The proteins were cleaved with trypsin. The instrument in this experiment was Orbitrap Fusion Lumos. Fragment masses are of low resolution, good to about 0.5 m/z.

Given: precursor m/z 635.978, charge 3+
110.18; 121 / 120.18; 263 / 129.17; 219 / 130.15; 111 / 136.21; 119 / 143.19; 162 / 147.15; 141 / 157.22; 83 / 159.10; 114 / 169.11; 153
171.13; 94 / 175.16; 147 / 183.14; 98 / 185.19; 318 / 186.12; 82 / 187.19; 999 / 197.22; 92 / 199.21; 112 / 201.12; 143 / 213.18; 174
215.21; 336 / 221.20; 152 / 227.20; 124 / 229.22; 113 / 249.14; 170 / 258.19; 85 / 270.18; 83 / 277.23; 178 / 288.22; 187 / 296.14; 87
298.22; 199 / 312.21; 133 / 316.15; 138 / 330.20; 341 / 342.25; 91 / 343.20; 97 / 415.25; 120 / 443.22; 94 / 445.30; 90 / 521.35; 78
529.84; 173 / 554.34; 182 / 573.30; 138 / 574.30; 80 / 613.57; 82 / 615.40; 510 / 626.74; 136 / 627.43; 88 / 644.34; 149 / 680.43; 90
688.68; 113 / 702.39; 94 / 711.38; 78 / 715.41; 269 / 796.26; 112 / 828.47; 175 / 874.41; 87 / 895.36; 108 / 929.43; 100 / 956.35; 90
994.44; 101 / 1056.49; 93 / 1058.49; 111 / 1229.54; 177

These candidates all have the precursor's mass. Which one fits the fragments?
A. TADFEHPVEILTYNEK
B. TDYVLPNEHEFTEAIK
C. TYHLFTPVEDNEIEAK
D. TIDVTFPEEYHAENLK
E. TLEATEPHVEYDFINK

The answer is D.

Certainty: 0.99
Fragment matches:
ion	m/z
imm H	110.18
imm F	120.18
y1-H2O	129.17
imm Y	136.21
y1	147.15
a2	187.19
b2-H2O	197.22
b2	215.21
b3-H2O	312.21
b3	330.20
b8-H2O++	443.22
y10++	615.40
b12++	702.39
y6	711.38
y7	874.41
y10	1229.54